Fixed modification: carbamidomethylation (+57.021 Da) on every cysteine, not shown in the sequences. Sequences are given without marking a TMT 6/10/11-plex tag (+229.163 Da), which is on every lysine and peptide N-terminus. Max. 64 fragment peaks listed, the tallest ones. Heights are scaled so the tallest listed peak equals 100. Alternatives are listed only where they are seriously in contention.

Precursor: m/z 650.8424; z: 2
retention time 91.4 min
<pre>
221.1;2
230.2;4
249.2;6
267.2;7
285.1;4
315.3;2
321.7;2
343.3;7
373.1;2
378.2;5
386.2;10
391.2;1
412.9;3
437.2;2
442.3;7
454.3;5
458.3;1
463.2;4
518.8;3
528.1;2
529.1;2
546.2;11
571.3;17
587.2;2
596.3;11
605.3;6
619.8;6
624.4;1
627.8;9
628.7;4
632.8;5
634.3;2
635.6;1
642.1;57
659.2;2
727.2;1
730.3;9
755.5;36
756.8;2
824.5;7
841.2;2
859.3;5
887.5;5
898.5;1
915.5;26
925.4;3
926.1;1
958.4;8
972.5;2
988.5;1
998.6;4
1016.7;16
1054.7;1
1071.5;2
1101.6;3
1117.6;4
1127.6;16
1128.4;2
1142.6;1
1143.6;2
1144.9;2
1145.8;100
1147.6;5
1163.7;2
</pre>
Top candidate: LVEALCTEH
Posterior probability: 0.99
PTMs: only the fixed ones
Chemical formula: C53[13C]4H94N13[15N]O18S
Calculated monoisotopic mass: 1299.6696 Da
Mass error: +0.5 ppm
Explained intensity: 73%
Bond coverage: 7 of 8
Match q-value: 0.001
Species: Paratrimastix pyriformis
Order not shown by the fragments: A4-L5
Assignments: 285.1 is y2 | 386.2 is y3 | 546.2 is y4 | 730.3 is y6 | 859.3 is y7 | 958.4 is y8 | 343.3 is b1 | 442.3 is b2 | 571.3 is b3 | 755.5 is b5 | 915.5 is b6 | 1016.7 is b7 | 1145.8 is b8 | 267.2 is y2-H2O | 998.6 is b7-H2O | 1127.6 is b8-H2O | 315.3 is a1 | 887.5 is a6 | 1117.6 is a8 | 642.1 is precursor-H2O^2+

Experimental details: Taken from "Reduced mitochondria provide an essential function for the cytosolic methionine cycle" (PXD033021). Taxonomy: Paratrimastix pyriformis. Sample conditions: material: cells; tmt channels: differential centrifugation subcellular fractions (LOPIT). The protein sample was treated with trypsin for digestion. Fragmentation was carried out by CID, with Orbitrap Fusion as the instrument. Fragment masses are of low resolution, good to about 0.5 m/z.